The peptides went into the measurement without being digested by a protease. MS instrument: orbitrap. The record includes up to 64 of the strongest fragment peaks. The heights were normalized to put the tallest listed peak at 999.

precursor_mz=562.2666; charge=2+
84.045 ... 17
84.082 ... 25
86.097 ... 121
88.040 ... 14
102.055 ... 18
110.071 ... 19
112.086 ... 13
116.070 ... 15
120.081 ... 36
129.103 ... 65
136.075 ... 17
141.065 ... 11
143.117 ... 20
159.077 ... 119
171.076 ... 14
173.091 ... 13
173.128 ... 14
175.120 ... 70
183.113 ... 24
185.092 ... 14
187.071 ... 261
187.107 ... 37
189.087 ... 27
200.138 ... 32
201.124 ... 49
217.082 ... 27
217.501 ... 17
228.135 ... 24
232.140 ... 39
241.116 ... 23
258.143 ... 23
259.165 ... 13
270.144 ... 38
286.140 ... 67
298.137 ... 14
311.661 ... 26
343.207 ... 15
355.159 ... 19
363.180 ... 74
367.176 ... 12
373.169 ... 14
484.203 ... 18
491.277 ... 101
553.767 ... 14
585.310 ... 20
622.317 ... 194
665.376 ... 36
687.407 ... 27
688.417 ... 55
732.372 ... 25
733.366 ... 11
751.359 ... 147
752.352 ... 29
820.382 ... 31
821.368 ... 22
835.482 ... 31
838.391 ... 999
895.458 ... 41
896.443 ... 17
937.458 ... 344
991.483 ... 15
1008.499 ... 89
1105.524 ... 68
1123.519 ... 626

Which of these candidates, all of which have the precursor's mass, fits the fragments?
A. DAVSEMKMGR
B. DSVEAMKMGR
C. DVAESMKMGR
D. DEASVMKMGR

DAVSEMKMGR, listed as A.

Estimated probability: 99%
Annotated peaks:
y1 +R 175.120
y2 +G 232.140
y3 +M 363.180
y4 +K 491.277
y5 +M 622.317
y5(2+) 311.661
y6 +E 751.359
y7 +S 838.391
y8 +V 937.458
y9 +A 1008.499
b2 +DA 187.071
b3 +V 286.140
b4 +S 373.169
y6-H2O(2+) 367.176
y7-H2O 820.382
y7-NH3 821.368
b4-H2O 355.159
b5-H2O 484.203
a1 88.040
a2 159.077
a3 258.143
precursor 1123.519
int(VS) 187.107
int(SE-CO) 189.087
int(SE) 217.082
immonium E-H2O 84.045
immonium K-NH3 84.082
immonium E 102.055
immonium R-NH3 112.086